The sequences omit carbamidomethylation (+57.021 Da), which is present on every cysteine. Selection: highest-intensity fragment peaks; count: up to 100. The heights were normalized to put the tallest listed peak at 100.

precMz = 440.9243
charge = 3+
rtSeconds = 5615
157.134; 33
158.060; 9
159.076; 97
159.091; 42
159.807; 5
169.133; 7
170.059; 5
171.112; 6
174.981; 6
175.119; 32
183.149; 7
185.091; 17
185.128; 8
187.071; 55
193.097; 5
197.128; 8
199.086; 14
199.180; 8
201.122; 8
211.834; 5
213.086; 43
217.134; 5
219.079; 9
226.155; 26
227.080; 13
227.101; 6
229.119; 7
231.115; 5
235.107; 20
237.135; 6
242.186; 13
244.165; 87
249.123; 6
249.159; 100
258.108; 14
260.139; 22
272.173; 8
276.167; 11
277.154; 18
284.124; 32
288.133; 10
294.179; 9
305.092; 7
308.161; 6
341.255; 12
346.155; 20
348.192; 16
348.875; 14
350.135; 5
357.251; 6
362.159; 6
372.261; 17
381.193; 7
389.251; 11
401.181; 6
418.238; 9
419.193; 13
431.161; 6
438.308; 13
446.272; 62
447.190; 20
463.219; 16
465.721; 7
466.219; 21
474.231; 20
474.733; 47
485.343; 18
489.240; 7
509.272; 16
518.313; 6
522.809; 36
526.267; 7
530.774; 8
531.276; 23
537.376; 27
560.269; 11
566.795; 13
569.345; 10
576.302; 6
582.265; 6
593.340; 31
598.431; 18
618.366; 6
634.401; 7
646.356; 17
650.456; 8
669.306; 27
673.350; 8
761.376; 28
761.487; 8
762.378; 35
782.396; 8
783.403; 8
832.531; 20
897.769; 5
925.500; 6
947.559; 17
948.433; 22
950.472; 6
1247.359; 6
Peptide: LYPDAYLLKPK, 99%
Mods: none; Elemental formula: C65H101N13O16; Theoretical neutral mass: 1319.7489 Da; Error: +1.6 ppm; Explained intensity: 29%; Species: Aquifex aeolicus; Order taken from the database: L1-Y2, P10-K11
Labelled peaks: 249.159: a2; 244.165: y2; 522.809: y9²⁺; 284.124: PDA internal; 226.155: y2-H2O; 832.531: y7; 447.190: YPDA internal; 277.154: b2; 598.431: y5; 485.343: y4; 372.261: y3; 947.559: y8; 463.219: DAYL internal; 348.192: AYL internal; 348.875: y9³⁺; 560.269: b5; 761.487: y6; 489.240: b4; 350.135: DAY internal
Probable co-eluting peptide: DAALWDEVKDR, 3+, precursor 439.89. Ions: 175.119: y1; 187.071: b2; 258.108: b3; 418.238: y3; 646.356: y5; 761.376: y6

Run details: Organism: Aquifex aeolicus. Shotgun proteomic profiling of the chemolithoautotrophic hyperthermophile Aquifex aeolicus grown on hydrogen, thiosulfate and CO2, to check which carbon fixation enzymes (reverse TCA cycle, putative Wood-Ljungdahl-like pathway) are produced. These two runs are duplicate total-protein extracts prepared with the S-Trap method; there is no experimental contrast. Sample conditions: strain: VF5; material: cells; medium: SME mineral medium with thiosulfate under H2/CO2; time: late exponential phase; extract: total protein extract (5% SDS), S-Trap digestion. Cleaved with trypsin. Tandem mass spectra were obtained on Q Exactive by means of HCD fragmentation.